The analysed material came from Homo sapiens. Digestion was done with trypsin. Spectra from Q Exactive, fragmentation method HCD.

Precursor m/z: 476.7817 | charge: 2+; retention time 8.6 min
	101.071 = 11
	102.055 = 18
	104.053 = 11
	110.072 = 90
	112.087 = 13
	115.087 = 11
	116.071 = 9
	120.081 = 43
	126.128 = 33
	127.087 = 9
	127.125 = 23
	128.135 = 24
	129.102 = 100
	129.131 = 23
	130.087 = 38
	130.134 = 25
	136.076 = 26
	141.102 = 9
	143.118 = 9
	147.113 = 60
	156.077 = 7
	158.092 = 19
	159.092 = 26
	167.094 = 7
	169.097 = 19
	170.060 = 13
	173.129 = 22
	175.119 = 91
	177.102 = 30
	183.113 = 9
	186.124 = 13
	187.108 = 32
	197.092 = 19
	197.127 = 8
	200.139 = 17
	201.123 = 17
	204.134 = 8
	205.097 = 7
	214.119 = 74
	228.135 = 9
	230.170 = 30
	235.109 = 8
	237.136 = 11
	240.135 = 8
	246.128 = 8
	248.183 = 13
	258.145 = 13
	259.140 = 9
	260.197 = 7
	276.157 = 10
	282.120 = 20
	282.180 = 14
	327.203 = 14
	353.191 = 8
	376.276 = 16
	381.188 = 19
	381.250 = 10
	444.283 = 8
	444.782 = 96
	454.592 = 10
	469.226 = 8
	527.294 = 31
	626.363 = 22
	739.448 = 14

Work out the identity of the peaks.
129.102 [y1-H2O]; 110.072 [immonium H]; 214.119 [b2]; 147.113 [y1]; 130.087 [y1-NH3]; 527.294 [y5]; 626.363 [y6]; 282.120 [internal-SGH]; 197.092 [b2-NH3]; 381.188 [internal-VSGH]; 327.203 [b3]; 739.448 [y7]; 186.124 [a2]

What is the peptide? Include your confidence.
VNLVSGHVK
Certainty: 0.99
Other contenders: none

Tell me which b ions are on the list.
b2 and b3.